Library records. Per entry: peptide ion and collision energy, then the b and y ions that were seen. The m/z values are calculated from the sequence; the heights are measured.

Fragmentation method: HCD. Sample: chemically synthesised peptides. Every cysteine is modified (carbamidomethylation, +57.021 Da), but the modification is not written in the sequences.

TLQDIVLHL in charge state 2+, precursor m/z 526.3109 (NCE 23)
132.1019 ... 2 y1
215.1390 ... 46 b2
269.1608 ... 8 y2
343.1976 ... 9 b3
382.2449 ... 10 y3
419.2451 ... 39 y7^2+
458.2245 ... 6 b4
460.7636 ... 4 b8^2+
475.7871 ... 9 y8^2+
481.3133 ... 17 y4
571.3086 ... 4 b5
594.3973 ... 9 y5
670.3770 ... 1 b6
709.4243 ... 37 y6
783.4611 ... 1 b7
837.4828 ... 100 y7
950.5670 ... 2 y8

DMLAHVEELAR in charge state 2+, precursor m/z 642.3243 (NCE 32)
175.1190 ... 100 y1
247.0747 ... 40 b2
359.2401 ... 11 y3
360.1588 ... 28 b3
427.2299 ... 59 y7^2+
431.1959 ... 7 b4
462.7485 ... 28 y8^2+
488.2827 ... 13 y4
519.2905 ... 29 y9^2+
568.2548 ... 15 b5
617.3253 ... 44 y5
667.3232 ... 8 b6
716.3937 ... 50 y6
853.4526 ... 65 y7
924.4897 ... 41 y8
1037.5739 ... 12 y9

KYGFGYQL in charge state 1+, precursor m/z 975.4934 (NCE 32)
260.1605 ... 68 y2
292.1656 ... 33 b2
349.1870 ... 24 b3
423.2238 ... 15 y3
496.2554 ... 42 b4
684.3351 ... 20 y6
716.3402 ... 100 b6
844.3988 ... 73 b7
847.3985 ... 22 y7

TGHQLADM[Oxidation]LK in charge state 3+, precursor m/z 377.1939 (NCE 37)
147.1128 ... 100 y1
159.0764 ... 4 b2
260.1969 ... 70 y2
296.1353 ... 87 b3
407.2323 ... 35 y3
424.1939 ... 49 b4
522.2592 ... 40 y4
537.2780 ... 13 b5
593.2963 ... 27 y5
706.3804 ... 5 y6
723.3420 ... 4 b7

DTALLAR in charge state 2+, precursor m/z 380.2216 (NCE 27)
175.1190 ... 12 y1
217.0819 ... 20 b2
236.6657 ... 2 y4^2+
246.1561 ... 16 y2
272.1843 ... 1 y5^2+
288.1190 ... 8 b3
322.7081 ... 1 y6^2+
359.2401 ... 52 y3
401.2031 ... 2 b4
472.3242 ... 63 y4
514.2871 ... 1 b5
543.3613 ... 100 y5
644.4090 ... 1 y6

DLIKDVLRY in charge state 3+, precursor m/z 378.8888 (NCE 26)
182.0812 ... 2 y1
226.1368 ... 4 y3^2+
229.1183 ... 18 b2
275.6710 ... 1 y4^2+
293.1658 ... 1 b5^2+
338.1823 ... 25 y2
342.2024 ... 1 b3
397.2320 ... 50 y6^2+
451.2664 ... 57 y3
453.7740 ... 100 y7^2+
470.2973 ... 2 b4
477.2926 ... 1 b8^2+
510.3160 ... 7 y8^2+
550.3348 ... 13 y4
585.3243 ... 14 b5
665.3617 ... 91 y5
684.3926 ... 5 b6
793.4567 ... 16 y6
906.5407 ... 1 y7

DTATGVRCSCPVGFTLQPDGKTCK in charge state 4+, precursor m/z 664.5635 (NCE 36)
147.1128 ... 39 y1
217.0819 ... 37 b2
297.1574 ... 3 y5^2+
307.1435 ... 12 y2
389.1667 ... 7 b4
403.1973 ... 27 y7^2+
408.1911 ... 14 y3
467.2266 ... 2 y8^2+
484.2502 ... 7 y13^3+
516.6011 ... 2 y14^3+
536.2861 ... 3 y4
545.2566 ... 2 b6
554.7291 ... 3 b10^2+
574.2924 ... 5 y10^2+
593.3076 ... 27 y5
647.8267 ... 2 y11^2+
676.3373 ... 11 y12^2+
701.3577 ... 3 b7
708.3345 ... 9 y6
725.8716 ... 4 y13^2+
756.3625 ... 3 y20^3+
774.3979 ... 11 y14^2+
790.0450 ... 3 y21^3+
805.3873 ... 100 y7
933.4459 ... 6 y8
1046.5299 ... 6 y9
1108.4510 ... 10 b10
1147.5776 ... 7 y10
1351.6675 ... 3 y12

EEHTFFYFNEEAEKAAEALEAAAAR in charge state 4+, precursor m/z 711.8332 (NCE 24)
159.1002 ... 1 y3^2+
175.1190 ... 6 y1
194.6188 ... 5 y4^2+
230.1373 ... 6 y5^2+
246.1561 ... 18 y2
259.0925 ... 1 b2
294.6586 ... 8 y6^2+
317.1932 ... 40 y3
351.2007 ... 14 y7^2+
386.7192 ... 3 y8^2+
388.2303 ... 71 y4
391.2192 ... 1 y12^3+
396.1514 ... 1 b3
451.2405 ... 1 y9^2+
459.2674 ... 100 y5
477.7032 ... 3 b7^2+
497.1991 ... 2 b4
543.9408 ... 1 y16^3+
551.2374 ... 4 b8^2+
581.9551 ... 1 y17^3+
586.3251 ... 2 y12^2+
588.3100 ... 83 y6
608.2589 ... 5 b9^2+
624.9407 ... 2 b15^3+
630.9779 ... 1 y18^3+
644.2675 ... 3 b5
648.6198 ... 2 b16^3+
650.8464 ... 3 y13^2+
672.7802 ... 7 b10^2+
686.3650 ... 10 y14^2+
691.6339 ... 6 b17^3+
701.3940 ... 12 y7
715.3130 ... 7 b18^3+
737.3015 ... 3 b11^2+
750.8863 ... 12 y15^2+
753.0076 ... 2 b19^3+
772.4312 ... 4 y8
772.8201 ... 1 b12^2+
791.3359 ... 7 b6
796.0219 ... 3 b20^3+
815.4076 ... 8 y16^2+
819.7009 ... 1 b21^3+
837.3414 ... 1 b13^2+
872.4290 ... 8 y17^2+
936.9074 ... 3 b15^2+
945.9633 ... 2 y18^2+
954.3992 ... 10 b7
972.4260 ... 6 b16^2+
1027.4949 ... 1 y19^2+
1036.9473 ... 15 b17^2+
1072.4658 ... 29 b18^2+
1101.4677 ... 5 b8
1129.0078 ... 8 b19^2+
1193.5292 ... 3 b20^2+
1215.5105 ... 2 b9
1229.0477 ... 1 b21^2+
1344.5531 ... 1 b10
1473.5957 ... 1 b11
1544.6328 ... 1 b12
1673.6754 ... 1 b13

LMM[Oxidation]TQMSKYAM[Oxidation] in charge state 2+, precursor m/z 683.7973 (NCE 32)
166.0532 ... 100 y1
237.0903 ... 39 y2
245.1318 ... 35 b2
392.1672 ... 22 b3
400.1537 ... 16 y3
493.2149 ... 7 b4
528.2487 ... 30 y4
561.7350 ... 9 y9^2+
615.2807 ... 55 y5
621.2735 ... 9 b5
746.3212 ... 73 y6
752.3140 ... 5 b6
874.3798 ... 26 y7
975.4274 ... 60 y8
1122.4628 ... 20 y9
1130.5043 ... 6 b9
1201.5414 ... 6 b10

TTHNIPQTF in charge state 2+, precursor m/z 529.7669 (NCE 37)
166.0863 ... 59 y1
267.1339 ... 41 y2
332.6743 ... 3 b6^2+
340.1616 ... 32 b3
395.1925 ... 2 y3
454.2045 ... 100 b4
492.2453 ... 7 y4
567.2885 ... 86 b5
664.3413 ... 8 b6
792.3999 ... 9 b7

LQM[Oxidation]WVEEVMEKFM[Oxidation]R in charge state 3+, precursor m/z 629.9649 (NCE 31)
175.1190 ... 32 y1
242.1499 ... 90 b2
389.1853 ... 8 b3
429.2040 ... 9 y6^2+
469.2228 ... 10 y3
478.7383 ... 20 y7^2+
543.2595 ... 24 y8^2+
607.7808 ... 50 y9^2+
657.3151 ... 79 y10^2+
726.3604 ... 37 y5
750.3547 ... 77 y11^2+
823.8724 ... 100 y12^2+
857.3879 ... 47 b13^2+
857.4008 ... 47 y6
956.4692 ... 18 y7
1085.5118 ... 21 y8
1214.5544 ... 35 y9
1313.6228 ... 11 y10

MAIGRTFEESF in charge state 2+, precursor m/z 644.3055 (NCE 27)
166.0863 ... 100 y1
203.0849 ... 28 b2
253.1183 ... 40 y2
518.2501 ... 15 b9^2+
529.2915 ... 7 b5
543.2667 ... 8 y9^2+
630.3392 ... 10 b6
777.4076 ... 13 b7
906.4502 ... 36 b8
972.4421 ... 37 y8
1035.4928 ... 64 b9
1085.5262 ... 38 y9
1122.5248 ... 29 b10
1156.5634 ... 17 y10